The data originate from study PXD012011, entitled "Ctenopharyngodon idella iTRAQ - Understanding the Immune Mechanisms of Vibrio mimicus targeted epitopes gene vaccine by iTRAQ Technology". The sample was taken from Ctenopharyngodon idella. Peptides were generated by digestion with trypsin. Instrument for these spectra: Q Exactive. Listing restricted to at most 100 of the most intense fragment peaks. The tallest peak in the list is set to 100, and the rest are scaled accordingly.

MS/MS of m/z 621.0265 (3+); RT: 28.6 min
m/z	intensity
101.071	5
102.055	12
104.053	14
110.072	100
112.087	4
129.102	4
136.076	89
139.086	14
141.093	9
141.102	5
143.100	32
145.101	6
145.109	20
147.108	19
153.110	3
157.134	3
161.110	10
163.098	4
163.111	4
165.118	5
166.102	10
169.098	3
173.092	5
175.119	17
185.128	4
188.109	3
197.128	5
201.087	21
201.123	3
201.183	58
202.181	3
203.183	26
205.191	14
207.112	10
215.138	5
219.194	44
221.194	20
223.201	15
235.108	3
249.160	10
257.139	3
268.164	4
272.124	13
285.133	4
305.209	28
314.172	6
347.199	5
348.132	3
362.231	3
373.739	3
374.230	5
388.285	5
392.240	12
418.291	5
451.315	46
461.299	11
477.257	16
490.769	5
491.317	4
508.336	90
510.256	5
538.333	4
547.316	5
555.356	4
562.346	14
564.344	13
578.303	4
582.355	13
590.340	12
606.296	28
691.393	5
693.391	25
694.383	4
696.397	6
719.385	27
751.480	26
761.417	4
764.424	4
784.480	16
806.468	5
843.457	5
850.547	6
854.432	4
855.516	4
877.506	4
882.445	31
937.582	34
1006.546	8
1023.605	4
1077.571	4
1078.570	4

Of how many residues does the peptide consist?
The peptide is 11 residues long.

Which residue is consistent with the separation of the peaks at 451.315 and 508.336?
Difference 57.021, in line with glycine (G) (residue mass 57.021).

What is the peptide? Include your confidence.
MK(+304.21)EIAEAYLGK(+304.21) (prob. 0.99)

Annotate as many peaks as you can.
451.32 -> y1 +K(+304.21) | 508.34 -> y2 +G | 784.48 -> y4 +YL | 855.52 -> y5 +A | 564.34 -> b2 +MK(+304.21) | 693.39 -> b3 +E | 347.20 -> b3++ | 806.47 -> b4 +I | 877.51 -> b5 +A | 1006.55 -> b6 +E | 547.32 -> b2-NH3 | 272.12 -> internal AEA | 102.06 -> imm E | 104.05 -> imm M | 136.08 -> imm Y | 305.21 -> cleaved tag

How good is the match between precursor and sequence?
Since the calculated m/z is 621.0286, the error works out to -3.4 ppm.

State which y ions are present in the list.
y1, y2, y4 and y5.